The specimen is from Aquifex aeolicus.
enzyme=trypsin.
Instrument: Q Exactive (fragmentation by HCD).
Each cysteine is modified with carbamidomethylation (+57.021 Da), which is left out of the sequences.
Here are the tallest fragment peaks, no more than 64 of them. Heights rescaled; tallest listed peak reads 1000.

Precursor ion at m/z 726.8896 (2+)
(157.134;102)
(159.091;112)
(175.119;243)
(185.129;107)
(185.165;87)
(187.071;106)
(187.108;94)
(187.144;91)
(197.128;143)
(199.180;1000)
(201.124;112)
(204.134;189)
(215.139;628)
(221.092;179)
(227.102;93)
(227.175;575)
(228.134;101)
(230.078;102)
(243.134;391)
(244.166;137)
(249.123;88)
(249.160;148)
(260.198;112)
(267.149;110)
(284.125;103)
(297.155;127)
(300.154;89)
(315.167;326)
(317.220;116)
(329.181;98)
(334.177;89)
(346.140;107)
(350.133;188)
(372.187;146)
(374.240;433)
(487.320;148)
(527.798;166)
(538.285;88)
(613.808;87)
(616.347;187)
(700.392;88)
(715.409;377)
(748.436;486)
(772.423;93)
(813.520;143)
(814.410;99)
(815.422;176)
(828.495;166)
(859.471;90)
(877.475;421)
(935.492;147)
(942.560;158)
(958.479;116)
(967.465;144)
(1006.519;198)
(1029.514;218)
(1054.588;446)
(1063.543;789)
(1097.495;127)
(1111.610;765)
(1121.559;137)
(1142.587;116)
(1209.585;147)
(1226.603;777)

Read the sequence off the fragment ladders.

The precursor appears at m/z 726.8896 with charge 2+; its neutral mass is 1451.765 Da.

We read the y series from the C-terminus, starting from water plus a proton (19.018):
y2 204.134: +185.116 = a gap that fits G + K (order open)
y3 317.220: +113.086 = L/I
y4 374.240: +57.020 = G
y5 487.320: +113.080 = L/I
y(n) 748.436: +261.116 = a gap that fits F + N (order open)
y(n) 877.475: +129.039 = E
y(n) 1006.519: +129.044 = E
y(n) 1063.543: +57.024 = G
y(n) 1226.603: +163.060 = Y
Remaining mass between the last y ion and MH+: 226.17 = maybe L/I + L/I

These singly charged ions give only part of the sequence: [gap 226.17]YGEE[gap 261.116]LGL[gap 185.116]. Any L could be I.

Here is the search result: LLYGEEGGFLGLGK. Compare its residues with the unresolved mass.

LL weighs 226.168, for the gap of 226.17.
GGF weighs 261.111, for the gap of 261.116.
GK weighs 185.116, for the gap of 185.116.
Peptide mass: 1451.766 Da (calculated).

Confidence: 99%
Annotated peaks: {"y2 +GK": 204.134, "y3 +L": 317.220, "y4 +G": 374.240, "y5 +L": 487.320, "y8 +GGF": 748.436, "y9 +E": 877.475, "y10 +E": 1006.519, "y11 +G": 1063.543, "y12 +Y": 1226.603, "y12 2+": 613.808, "b2 +LL": 227.175, "y2-NH3": 187.108, "y9-H2O": 859.471, "y12-NH3": 1209.585, "a2": 199.180, "int. GLG": 228.134, "int. LYG": 334.177, "int. YGE": 350.133}